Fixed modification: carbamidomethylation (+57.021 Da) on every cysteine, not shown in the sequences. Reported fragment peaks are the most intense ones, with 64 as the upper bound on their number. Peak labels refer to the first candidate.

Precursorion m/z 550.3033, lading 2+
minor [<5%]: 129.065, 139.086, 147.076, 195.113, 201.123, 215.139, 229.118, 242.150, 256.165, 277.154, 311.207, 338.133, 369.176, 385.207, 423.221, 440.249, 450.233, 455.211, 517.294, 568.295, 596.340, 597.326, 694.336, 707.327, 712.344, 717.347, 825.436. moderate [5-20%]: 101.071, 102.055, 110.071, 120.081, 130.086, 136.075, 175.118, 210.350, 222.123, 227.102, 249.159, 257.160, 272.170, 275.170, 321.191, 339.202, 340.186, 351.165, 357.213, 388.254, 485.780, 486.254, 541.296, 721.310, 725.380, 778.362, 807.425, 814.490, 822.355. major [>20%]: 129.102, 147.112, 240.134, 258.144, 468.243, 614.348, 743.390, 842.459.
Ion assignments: 129.102 [y1-18], 614.348 [y5], 240.134 [b2-18], 842.459 [y7], 743.390 [y6], 468.243 [b4-18], 258.144 [b2], 147.112 [y1], 339.202 [b3-18], 725.380 [y6-18], 541.296 [prec-18^2], 357.213 [b3], 275.170 [y2], 130.086 [y1-17], 388.254 [y3], 227.102 [internal EP], 486.254 [b4], 340.186 [b3-17], 485.780 [y8^2], 101.071 [imm. Q], 257.160 [y2-18], 102.055 [a1], 807.425 [b7-18], 825.436 [b7], 694.336 [b6-18], 712.344 [b6], 517.294 [y4], 242.150 [internal IQ], 455.211 [internal VEPE], 597.326 [y5-17], 596.340 [y5-18], 229.118 [internal VE], 201.123 [internal VE-28]
Possible identities: {"EKVEPEIQK": "99%"}
Modifications: none | Chemical formula: C48H82N12O17 | Mass error: -0.0 ppm | Explained intensity: 73% | Source protein: Extended synaptotagmin-2-A-like isoform X1 (LOC116301742, A0A6P8IIN0)

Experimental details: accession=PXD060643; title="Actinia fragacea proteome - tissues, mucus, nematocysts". The sample was obtained from Actinia fragacea. The sample: material: nematocysts; extract: SDT buffer protein extract, trypsin digest. Digestion protease: trypsin. The instrument used was Q Exactive HF.